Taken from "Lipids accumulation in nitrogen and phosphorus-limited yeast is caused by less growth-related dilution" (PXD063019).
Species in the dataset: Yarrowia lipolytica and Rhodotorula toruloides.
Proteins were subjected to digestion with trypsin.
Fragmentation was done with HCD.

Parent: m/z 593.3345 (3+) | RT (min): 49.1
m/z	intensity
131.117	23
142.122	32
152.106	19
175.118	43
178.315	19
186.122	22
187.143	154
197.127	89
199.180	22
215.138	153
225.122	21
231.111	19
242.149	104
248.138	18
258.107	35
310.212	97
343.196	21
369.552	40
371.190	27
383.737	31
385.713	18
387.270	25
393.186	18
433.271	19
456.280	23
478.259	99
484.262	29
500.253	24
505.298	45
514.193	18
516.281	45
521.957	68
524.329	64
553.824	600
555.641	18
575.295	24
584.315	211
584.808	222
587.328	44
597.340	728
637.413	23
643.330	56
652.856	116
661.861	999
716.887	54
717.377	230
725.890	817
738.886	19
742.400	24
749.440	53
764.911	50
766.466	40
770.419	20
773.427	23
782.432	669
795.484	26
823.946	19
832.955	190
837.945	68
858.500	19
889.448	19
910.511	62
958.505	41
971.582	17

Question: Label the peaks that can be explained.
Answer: 175.118 (y1) | 187.143 (a2) | 197.127 (b2-H2O) | 215.138 (b2) | 242.149 (int(LQ)) | 258.107 (int(QE)) | 310.212 (b3-H2O) | 343.196 (int(TLQ)) | 371.190 (int(LQE)) | 383.737 (y7++) | 433.271 (y8++) | 456.280 (b4) | 484.262 (y14+++) | 505.298 (y10++) | 521.957 (y15+++) | 524.329 (y4-NH3) | 553.824 (y11++) | 555.641 (y16+++) | 587.328 (precursor-H2O+++) | 597.340 (y12++) | 652.856 (y13-H2O++) | 661.861 (y13++) | 716.887 (y14-H2O++) | 717.377 (y14-NH3++) | 725.890 (y14++) | 749.440 (y7-NH3) | 766.466 (y7) | 773.427 (y15-H2O++) | 782.432 (y15++) | 823.946 (y16-H2O++) | 832.955 (y16++)

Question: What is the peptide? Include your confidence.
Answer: LTLQESPGSVPAGRLPR
How sure: 99%
Next best: none